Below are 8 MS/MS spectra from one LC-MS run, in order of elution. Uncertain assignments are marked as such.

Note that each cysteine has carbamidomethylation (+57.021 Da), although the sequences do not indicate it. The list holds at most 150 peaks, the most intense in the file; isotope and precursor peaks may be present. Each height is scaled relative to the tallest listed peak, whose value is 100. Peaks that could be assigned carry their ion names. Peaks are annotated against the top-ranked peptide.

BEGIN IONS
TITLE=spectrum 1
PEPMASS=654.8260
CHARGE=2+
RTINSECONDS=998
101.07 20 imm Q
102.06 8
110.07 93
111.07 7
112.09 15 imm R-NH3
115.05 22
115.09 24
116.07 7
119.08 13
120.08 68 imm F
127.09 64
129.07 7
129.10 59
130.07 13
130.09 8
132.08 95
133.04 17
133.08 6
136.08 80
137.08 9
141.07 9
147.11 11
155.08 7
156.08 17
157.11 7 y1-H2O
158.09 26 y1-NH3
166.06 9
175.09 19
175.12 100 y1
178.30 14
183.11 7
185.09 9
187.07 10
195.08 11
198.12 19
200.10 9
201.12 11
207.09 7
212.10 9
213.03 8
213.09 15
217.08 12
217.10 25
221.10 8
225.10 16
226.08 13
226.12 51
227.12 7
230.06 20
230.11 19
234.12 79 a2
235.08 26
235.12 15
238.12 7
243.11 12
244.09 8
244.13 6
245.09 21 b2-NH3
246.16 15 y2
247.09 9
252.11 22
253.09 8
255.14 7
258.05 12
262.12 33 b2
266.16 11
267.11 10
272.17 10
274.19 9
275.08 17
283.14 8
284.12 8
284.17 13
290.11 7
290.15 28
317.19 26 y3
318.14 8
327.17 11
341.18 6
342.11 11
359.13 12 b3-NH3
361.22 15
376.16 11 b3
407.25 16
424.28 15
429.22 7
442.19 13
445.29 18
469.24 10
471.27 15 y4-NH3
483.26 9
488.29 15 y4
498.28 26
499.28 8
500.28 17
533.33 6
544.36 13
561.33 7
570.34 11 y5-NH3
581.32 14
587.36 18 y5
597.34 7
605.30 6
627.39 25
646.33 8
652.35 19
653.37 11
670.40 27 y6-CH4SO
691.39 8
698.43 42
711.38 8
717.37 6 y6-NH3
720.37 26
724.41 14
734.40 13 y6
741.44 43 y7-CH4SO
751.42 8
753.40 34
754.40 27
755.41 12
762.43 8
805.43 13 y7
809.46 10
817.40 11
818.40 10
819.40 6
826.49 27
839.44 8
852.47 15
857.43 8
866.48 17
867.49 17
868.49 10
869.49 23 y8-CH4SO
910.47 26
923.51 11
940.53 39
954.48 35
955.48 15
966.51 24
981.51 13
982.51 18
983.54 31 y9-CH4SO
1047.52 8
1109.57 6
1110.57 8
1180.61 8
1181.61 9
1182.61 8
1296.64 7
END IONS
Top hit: NFNQAM[+15.9949]VK[+43.0058]AAR - good, 90%
Calculated monoisotopic mass: 1307.6405 Da; Mass error: -2.3 ppm; Matched intensity: 24%; Taxon: Scylla paramamosain; Residues whose order the peaks leave open: N1-F2

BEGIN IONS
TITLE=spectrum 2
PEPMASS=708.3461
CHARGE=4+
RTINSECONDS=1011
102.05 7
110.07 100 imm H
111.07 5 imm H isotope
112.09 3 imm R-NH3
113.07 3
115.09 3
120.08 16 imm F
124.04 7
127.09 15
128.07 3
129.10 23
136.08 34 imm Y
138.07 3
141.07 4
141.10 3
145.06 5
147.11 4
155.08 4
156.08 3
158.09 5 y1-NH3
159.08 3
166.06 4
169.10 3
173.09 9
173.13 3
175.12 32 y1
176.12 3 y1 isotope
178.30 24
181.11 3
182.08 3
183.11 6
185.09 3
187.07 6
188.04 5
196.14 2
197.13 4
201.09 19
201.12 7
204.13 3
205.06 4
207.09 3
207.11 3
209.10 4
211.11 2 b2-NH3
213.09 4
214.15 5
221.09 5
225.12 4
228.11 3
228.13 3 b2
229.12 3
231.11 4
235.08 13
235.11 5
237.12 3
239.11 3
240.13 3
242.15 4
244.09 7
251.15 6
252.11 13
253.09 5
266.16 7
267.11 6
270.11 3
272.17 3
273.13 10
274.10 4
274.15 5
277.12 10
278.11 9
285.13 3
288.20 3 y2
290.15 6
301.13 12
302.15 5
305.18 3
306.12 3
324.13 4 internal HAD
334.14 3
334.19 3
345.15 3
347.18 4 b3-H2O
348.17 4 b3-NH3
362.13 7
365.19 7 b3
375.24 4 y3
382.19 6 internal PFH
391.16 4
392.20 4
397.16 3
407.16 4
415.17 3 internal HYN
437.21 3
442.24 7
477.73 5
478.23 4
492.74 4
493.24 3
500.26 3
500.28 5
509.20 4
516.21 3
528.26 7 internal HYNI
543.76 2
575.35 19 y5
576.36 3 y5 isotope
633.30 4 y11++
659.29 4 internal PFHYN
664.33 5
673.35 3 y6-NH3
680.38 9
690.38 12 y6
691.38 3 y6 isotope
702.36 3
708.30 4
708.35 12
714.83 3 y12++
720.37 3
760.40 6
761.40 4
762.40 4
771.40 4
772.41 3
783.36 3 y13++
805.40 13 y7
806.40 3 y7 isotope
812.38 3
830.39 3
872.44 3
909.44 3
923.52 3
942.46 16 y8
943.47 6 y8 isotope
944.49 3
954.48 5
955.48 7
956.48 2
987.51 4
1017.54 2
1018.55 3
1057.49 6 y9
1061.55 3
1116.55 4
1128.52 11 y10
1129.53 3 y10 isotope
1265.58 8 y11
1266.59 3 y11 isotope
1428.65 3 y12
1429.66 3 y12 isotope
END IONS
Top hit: LNHKPFHYNIHYHADHDDTVSIR at M+1 - firm, 99%
Calculated monoisotopic mass: 2828.3531 Da; Matched intensity: 40%; Residues whose order the peaks leave open: L1-N2, K4-I10, T19-V20

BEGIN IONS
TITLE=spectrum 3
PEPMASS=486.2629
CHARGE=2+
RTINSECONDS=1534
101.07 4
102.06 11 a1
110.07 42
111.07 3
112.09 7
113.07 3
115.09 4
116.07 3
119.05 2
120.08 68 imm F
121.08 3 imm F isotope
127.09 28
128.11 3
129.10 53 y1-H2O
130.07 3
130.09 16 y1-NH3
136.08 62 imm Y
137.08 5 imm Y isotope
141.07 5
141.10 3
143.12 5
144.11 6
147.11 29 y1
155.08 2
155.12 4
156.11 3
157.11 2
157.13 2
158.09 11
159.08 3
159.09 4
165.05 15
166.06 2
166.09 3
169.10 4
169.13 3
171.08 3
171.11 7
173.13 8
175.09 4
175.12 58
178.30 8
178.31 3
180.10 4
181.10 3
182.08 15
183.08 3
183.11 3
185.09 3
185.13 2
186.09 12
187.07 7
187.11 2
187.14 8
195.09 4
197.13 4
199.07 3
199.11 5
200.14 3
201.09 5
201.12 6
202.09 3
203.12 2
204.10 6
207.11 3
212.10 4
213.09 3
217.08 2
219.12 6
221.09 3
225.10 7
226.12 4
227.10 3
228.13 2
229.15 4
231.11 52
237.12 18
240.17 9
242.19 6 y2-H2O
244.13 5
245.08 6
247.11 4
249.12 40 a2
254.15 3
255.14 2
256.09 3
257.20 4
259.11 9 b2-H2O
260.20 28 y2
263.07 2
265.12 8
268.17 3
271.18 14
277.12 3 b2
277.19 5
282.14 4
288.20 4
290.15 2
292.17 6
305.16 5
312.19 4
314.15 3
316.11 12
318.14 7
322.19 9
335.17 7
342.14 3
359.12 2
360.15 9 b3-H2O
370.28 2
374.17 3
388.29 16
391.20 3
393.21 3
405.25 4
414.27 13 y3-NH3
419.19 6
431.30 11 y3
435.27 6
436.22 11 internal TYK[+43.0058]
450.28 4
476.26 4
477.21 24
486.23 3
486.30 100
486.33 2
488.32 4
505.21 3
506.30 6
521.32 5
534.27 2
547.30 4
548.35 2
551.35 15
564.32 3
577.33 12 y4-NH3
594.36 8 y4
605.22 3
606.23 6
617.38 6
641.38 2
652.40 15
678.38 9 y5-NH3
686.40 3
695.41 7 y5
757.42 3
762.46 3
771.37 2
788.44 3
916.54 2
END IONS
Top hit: EFTYK[+43.0058]IK - good, 90%
Calculated monoisotopic mass: 970.5124 Da; Mass error: -1.2 ppm; Matched intensity: 31%; Residues whose order the peaks leave open: E1-F2

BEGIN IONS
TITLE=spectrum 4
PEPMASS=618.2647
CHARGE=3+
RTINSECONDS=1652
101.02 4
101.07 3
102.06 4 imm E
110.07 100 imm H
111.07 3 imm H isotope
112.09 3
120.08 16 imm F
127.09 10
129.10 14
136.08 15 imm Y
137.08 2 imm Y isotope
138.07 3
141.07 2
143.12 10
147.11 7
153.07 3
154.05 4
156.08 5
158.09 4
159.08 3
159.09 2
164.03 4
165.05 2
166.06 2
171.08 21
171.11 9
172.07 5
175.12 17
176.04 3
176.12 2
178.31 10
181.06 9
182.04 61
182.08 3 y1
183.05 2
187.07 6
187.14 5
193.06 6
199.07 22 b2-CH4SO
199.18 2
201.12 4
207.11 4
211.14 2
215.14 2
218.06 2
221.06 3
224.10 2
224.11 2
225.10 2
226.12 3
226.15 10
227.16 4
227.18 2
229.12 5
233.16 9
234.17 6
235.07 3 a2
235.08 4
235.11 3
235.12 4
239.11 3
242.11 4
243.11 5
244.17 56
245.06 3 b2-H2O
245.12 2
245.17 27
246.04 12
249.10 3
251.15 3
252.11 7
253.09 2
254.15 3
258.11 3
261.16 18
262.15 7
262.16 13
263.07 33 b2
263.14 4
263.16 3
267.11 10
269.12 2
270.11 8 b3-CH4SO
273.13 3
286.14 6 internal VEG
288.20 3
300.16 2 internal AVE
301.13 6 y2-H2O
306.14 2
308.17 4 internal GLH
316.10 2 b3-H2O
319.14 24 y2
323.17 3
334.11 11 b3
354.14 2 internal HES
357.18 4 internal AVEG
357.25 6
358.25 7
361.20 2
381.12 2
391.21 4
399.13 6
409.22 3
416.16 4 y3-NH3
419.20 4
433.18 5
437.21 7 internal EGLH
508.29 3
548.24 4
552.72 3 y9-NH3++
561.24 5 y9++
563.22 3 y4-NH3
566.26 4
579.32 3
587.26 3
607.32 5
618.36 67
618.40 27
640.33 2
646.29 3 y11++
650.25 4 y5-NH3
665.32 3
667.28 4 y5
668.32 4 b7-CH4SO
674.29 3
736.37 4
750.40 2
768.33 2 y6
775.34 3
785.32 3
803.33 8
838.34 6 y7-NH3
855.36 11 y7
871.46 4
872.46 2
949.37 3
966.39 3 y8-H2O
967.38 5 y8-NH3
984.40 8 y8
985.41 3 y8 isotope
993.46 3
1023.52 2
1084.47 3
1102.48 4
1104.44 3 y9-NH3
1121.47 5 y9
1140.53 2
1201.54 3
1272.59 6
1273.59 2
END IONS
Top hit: DM[+15.9949]AVEGLHESTSFNHY - firm, 99%
Calculated monoisotopic mass: 1851.7734 Da; Mass error: -0.6 ppm; Matched intensity: 33%; Taxon: Scylla paramamosain; Cleavage: one end was not made by the enzyme; Residues whose order the peaks leave open: D1-M2, V4-E5, G6-L7, S12-N14

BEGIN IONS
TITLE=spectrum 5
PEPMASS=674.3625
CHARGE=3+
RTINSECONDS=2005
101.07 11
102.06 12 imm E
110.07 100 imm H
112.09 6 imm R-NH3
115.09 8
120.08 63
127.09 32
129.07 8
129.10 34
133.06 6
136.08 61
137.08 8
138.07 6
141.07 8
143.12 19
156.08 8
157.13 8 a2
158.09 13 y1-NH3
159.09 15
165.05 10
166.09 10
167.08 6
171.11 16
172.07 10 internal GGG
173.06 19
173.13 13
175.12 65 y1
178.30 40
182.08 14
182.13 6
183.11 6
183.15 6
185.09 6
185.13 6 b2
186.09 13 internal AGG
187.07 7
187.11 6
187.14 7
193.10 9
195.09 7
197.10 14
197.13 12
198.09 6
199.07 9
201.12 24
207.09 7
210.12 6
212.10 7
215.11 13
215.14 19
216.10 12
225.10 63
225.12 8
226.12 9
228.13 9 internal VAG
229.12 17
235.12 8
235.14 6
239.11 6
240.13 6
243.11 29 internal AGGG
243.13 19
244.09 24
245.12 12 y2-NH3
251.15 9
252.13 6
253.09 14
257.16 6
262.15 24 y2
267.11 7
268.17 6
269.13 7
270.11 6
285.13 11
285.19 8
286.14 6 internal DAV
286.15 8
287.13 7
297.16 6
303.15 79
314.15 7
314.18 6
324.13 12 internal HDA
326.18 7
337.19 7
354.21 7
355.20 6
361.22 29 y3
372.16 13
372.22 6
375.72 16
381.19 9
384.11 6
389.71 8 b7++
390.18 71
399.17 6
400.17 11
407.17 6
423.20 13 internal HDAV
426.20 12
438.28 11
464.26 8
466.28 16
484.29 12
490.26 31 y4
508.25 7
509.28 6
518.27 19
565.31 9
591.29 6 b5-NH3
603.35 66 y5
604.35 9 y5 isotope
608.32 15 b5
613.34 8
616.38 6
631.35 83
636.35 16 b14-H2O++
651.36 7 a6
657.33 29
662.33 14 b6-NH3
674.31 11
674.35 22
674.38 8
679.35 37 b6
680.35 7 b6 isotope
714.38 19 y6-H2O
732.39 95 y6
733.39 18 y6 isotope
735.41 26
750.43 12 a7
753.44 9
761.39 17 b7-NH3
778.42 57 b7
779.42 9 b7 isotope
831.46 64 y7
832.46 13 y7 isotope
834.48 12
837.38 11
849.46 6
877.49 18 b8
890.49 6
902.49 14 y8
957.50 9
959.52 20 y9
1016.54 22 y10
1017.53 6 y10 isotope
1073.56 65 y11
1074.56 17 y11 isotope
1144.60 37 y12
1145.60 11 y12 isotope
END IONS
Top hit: ALK[+43.0058]HDAVVAGGGAVELEVSR - fair, 75% or [+43.0058]-ALKHDAVVAGGGAVELEVSR - speculative, 15%
Taxon: Scylla paramamosain

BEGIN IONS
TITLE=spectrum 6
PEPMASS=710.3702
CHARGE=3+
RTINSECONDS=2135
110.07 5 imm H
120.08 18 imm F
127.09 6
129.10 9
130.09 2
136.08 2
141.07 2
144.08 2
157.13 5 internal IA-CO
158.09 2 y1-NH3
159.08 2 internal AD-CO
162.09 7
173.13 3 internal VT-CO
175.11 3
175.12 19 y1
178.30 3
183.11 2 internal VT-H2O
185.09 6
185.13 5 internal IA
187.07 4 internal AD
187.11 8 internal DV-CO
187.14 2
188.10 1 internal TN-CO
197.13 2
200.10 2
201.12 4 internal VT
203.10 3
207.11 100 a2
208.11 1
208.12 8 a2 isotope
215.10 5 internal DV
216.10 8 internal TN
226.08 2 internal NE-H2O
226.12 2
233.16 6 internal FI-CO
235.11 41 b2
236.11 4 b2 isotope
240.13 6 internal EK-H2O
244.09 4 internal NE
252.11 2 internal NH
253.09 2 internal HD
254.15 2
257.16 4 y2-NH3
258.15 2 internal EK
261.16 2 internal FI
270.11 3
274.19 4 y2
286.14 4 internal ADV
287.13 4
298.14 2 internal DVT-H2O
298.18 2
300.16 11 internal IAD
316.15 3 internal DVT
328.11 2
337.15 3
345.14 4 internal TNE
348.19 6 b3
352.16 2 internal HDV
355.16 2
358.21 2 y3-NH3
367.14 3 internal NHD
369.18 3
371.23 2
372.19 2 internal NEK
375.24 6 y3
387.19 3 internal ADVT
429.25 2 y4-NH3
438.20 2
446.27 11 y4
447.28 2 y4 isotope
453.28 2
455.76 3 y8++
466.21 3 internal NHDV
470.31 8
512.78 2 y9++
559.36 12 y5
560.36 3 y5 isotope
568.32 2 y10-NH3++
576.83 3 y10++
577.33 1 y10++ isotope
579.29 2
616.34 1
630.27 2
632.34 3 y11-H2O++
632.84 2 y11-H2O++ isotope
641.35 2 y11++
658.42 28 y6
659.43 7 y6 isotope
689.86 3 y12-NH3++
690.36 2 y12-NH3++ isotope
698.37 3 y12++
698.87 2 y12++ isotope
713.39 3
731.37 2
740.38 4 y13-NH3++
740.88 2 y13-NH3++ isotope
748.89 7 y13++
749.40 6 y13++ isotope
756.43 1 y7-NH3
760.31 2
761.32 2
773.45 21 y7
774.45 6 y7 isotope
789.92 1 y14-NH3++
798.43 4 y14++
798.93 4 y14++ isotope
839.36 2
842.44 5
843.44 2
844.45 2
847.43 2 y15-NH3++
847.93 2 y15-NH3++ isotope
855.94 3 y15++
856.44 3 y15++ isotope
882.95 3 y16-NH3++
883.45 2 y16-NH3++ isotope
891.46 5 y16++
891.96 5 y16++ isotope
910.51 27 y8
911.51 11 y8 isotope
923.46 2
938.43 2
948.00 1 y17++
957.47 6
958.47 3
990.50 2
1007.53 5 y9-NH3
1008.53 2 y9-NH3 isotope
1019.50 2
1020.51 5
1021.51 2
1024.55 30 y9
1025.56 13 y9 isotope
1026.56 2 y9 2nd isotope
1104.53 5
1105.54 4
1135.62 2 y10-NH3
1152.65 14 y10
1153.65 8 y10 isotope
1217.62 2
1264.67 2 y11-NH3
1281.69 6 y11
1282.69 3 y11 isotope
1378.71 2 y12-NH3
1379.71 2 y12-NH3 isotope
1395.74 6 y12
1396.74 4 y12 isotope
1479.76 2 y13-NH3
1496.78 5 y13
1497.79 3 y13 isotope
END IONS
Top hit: SFIADVTNEKNHDVLATVR - firm, 99%
Calculated monoisotopic mass: 2128.0913 Da; Mass error: -1.2 ppm; Matched intensity: 82%; Taxon: Scylla paramamosain; Cleavage: one end was not made by the enzyme; Residues whose order the peaks leave open: S1-F2

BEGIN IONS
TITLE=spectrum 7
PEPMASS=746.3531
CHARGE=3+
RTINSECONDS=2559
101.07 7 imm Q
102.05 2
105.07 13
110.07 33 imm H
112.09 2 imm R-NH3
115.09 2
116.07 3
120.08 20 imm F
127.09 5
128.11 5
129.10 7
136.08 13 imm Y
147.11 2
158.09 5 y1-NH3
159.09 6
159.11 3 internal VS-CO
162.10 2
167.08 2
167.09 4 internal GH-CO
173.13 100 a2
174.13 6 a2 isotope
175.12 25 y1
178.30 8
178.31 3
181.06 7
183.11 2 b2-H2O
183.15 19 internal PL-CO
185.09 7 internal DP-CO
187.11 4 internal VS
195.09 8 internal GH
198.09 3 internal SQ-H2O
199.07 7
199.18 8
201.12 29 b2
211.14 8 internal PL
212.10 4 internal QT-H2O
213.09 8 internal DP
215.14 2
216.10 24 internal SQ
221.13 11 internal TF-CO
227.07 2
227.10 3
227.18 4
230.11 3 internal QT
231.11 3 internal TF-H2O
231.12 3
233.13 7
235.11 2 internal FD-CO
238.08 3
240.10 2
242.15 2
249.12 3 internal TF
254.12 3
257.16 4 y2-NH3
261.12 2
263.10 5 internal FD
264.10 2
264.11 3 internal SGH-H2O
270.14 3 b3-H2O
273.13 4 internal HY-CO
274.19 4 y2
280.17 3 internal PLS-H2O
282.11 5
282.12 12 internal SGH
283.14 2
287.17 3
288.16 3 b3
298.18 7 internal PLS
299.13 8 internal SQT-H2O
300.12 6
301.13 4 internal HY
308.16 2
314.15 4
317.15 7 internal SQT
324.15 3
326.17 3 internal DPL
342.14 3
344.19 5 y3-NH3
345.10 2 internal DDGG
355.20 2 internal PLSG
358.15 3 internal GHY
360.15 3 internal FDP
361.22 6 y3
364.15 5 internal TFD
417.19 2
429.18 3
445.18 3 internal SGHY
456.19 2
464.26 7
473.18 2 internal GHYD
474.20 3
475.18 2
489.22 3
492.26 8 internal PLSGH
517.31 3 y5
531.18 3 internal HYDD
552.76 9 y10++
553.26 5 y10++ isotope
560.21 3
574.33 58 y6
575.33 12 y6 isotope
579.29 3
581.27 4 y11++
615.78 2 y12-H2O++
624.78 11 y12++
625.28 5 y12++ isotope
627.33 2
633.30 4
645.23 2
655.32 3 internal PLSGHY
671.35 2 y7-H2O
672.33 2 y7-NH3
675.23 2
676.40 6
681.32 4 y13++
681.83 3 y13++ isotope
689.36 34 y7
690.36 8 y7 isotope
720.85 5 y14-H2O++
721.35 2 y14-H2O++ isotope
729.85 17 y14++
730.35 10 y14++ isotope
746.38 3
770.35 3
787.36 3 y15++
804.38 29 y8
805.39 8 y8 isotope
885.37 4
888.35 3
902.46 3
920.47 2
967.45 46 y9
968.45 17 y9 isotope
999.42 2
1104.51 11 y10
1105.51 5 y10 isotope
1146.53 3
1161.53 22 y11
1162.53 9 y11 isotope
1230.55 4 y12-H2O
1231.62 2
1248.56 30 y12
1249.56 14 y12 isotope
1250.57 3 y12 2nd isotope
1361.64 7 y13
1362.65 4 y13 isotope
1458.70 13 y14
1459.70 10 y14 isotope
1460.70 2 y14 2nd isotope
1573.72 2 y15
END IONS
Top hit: SLSQTFDPLSGHYDDGGVSVR - firm, 99%
Calculated monoisotopic mass: 2236.0396 Da; Mass error: -1.0 ppm; Matched intensity: 81%; Taxon: Scylla paramamosain; Cleavage: one end was not made by the enzyme; Residues whose order the peaks leave open: S1-L2, Q4-F6, G17-V18

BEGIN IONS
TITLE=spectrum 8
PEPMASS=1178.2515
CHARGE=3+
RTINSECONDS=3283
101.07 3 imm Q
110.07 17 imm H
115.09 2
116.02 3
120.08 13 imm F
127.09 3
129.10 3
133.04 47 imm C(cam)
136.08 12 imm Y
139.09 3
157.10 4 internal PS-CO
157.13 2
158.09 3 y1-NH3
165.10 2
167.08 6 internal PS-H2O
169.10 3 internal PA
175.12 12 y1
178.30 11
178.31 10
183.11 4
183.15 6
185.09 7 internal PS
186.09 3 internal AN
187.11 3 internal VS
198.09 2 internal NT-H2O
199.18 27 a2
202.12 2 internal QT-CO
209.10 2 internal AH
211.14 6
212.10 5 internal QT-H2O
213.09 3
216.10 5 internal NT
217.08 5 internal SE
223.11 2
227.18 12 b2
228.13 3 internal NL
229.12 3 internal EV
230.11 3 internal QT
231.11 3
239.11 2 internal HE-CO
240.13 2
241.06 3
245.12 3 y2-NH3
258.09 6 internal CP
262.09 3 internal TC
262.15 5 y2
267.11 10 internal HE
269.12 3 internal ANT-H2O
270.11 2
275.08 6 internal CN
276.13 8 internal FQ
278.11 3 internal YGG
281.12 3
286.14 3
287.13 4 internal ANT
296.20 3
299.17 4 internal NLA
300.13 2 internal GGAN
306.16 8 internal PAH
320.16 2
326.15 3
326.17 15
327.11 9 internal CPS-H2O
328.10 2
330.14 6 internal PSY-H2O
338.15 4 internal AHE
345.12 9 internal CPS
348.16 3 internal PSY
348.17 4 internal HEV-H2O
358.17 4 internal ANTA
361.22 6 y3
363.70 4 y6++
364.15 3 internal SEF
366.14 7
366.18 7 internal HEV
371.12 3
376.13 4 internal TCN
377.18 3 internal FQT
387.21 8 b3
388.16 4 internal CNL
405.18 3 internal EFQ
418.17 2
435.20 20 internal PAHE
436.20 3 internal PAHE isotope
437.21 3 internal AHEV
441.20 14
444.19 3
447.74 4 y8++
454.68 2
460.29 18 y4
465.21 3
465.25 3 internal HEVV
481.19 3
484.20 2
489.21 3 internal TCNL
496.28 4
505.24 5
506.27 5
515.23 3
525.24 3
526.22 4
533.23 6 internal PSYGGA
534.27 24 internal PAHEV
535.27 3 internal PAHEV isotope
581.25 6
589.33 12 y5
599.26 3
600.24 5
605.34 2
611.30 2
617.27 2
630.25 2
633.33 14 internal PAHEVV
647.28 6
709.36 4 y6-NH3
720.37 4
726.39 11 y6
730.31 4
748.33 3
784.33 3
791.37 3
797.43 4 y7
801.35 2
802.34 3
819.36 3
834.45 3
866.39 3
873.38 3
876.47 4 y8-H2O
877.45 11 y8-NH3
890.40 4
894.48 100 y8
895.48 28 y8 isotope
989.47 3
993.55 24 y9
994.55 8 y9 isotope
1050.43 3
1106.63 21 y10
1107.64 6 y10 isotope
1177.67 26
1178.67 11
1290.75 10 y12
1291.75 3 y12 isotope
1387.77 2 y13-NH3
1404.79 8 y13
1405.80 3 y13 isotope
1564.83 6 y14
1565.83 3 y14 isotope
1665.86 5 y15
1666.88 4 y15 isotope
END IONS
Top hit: LLCPSYGGANTAAVSEFQTCNLALVPAHEVVSR at M+1 - firm, 98%
Calculated monoisotopic mass: 3530.7286 Da; Matched intensity: 73%; Taxon: Scylla paramamosain; Residues whose order the peaks leave open: P4-Q18, L22-A23

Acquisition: The biological material was derived from Scylla paramamosain. Protease for the digest: trypsin. Fragmentation: HCD; instrument: Orbitrap Fusion Lumos.